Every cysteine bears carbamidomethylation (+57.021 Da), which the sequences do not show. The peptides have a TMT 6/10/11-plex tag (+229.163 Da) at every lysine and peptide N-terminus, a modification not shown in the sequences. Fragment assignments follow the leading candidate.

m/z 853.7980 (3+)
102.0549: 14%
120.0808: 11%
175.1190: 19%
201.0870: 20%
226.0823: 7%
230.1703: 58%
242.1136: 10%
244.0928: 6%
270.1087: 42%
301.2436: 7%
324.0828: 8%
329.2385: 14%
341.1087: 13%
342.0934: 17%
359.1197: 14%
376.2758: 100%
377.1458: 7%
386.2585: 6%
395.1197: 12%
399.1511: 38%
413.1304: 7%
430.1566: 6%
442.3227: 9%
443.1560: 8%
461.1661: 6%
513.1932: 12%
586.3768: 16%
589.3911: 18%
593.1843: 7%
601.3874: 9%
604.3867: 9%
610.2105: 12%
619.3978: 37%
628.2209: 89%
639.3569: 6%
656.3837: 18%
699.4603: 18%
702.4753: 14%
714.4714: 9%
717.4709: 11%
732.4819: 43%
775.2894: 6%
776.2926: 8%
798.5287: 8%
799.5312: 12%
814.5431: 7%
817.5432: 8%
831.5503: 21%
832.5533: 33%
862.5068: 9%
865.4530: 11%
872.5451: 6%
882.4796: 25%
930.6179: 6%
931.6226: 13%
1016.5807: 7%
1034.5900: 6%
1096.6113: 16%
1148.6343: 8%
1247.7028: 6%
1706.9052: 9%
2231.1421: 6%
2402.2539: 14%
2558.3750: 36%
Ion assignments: 102.0549 [immonium E] | 120.0808 [immonium F] | 175.1190 [y1] | 230.1703 [intact tag] | 301.2436 [a1] | 329.2385 [b1] | 442.3227 [b2] | 589.3911 [b3] | 639.3569 [y5-NH3] | 656.3837 [y5] | 702.4753 [b4] | 862.5068 [b5] | 865.4530 [y7-NH3] | 882.4796 [y7] | 1016.5807 [b7-H2O] | 1034.5900 [b7] | 1096.6113 [y9] | 1148.6343 [b8] | 1247.7028 [b9] | 2231.1421 [y19]
Peptide call: VLFICTANVTDTIPEPLRDR
Assignment confidence: 0.99
Theoretical neutral mass: 2558.3729 Da; Precursor mass error: -0.3 ppm; Matched intensity: 26%; Protein: Lon protease homolog, mitochondrial (LONP1, P36776); Protein positions: 633-652; Protein's organism: Homo sapiens; Precursor neutral mass: 2558.372 Da

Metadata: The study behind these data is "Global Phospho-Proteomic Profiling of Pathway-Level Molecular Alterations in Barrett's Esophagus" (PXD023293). The origin of the sample is Homo sapiens. Conditions of this sample: material: esophageal biopsy; multiplexed: Barrett's esophagus, paired adjacent normal and non-Barrett's control biopsies. Proteolytic enzyme: trypsin. Source instrument: Q Exactive HF-X. Note that fragments of known charge are reported as if singly charged.